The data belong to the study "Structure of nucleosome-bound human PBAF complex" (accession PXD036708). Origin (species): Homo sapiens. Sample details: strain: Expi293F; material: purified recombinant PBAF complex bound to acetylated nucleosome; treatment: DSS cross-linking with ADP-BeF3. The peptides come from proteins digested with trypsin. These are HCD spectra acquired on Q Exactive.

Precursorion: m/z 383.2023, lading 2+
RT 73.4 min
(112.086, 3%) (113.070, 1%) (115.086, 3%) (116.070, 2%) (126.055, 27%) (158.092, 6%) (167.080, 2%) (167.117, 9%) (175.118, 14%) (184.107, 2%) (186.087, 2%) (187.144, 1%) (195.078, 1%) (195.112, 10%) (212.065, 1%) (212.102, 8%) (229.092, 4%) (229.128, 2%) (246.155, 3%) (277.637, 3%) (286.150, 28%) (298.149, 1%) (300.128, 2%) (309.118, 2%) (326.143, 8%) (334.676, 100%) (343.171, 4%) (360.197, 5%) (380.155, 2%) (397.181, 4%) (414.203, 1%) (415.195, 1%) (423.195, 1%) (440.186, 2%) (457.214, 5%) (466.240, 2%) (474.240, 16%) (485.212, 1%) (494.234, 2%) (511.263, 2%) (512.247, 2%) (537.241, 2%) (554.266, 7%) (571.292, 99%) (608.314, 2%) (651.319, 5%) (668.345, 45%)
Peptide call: PPPNNAR (confidence 99%)
Chemical formula: C32H52N12O10
Explained intensity: 87%
Backbone bonds with an ion: 6 of 6
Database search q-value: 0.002
Protein: AT-rich interactive domain-containing protein 2 (ARID2, Q68CP9)
Position in protein: 1085-1091
Taxon: Homo sapiens
Cleavage: one end was not made by the enzyme
Stretches of unproven order: none
Interpreted peaks:
mz,ion
112.086,immonium R-NH3
158.092,y1-NH3
167.117,a2
175.118,y1
184.107,internal PN-CO
186.087,internal NA
195.112,b2
212.102,internal PN
229.092,internal NN
229.128,y2-NH3
246.155,y2
277.637,y5-NH3++
286.150,y5++
300.128,internal NNA
326.143,internal PNN
334.676,y6++
343.171,y3-NH3
360.197,y3
397.181,internal PNNA
423.195,internal PPNN
457.214,y4-NH3
474.240,y4
494.234,internal PPNNA
554.266,y5-NH3
571.292,y5
651.319,y6-NH3
668.345,y6